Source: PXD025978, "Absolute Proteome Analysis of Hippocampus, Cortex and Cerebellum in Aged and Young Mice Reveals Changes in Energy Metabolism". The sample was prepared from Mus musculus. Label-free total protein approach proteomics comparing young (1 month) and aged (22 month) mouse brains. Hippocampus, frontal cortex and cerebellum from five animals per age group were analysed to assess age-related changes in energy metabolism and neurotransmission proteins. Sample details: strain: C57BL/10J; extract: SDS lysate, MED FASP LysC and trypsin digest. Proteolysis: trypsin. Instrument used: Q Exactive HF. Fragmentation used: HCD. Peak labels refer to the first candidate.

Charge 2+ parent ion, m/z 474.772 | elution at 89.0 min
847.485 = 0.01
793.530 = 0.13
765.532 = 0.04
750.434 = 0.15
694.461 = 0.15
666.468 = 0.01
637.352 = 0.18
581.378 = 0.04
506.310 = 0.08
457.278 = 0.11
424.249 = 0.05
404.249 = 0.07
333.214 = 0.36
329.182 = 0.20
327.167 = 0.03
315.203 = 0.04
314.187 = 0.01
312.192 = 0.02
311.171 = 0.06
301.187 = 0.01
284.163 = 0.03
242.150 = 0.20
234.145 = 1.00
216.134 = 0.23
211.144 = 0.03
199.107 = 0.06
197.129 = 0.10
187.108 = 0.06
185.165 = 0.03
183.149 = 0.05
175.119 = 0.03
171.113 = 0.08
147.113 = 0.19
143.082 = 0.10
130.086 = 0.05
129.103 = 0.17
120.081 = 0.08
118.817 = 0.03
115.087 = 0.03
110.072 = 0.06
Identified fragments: 637.35 is y5, 750.43 is y6, 120.08 is F immonium, 171.11 is a2, 506.31 is y4, 199.11 is b2, 424.25 is y7^2, 175.12 is y1, 312.19 is b3, 847.49 is y7
Candidate peptides:
* TPLMAFLR, 0.99
Molecular formula: C44H73N11O10S
Calculated monoisotopic mass: 947.5263 Da
Share of listed intensity explained: 17%
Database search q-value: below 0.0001
Source protein: Breast carcinoma-amplified sequence 1 homolog (Bcas1, Q80YN3)
Location: 484-491
Taxon: Mus musculus
Neutral mass: 947.529 Da
Order not fixed by the main ion series: A5-L7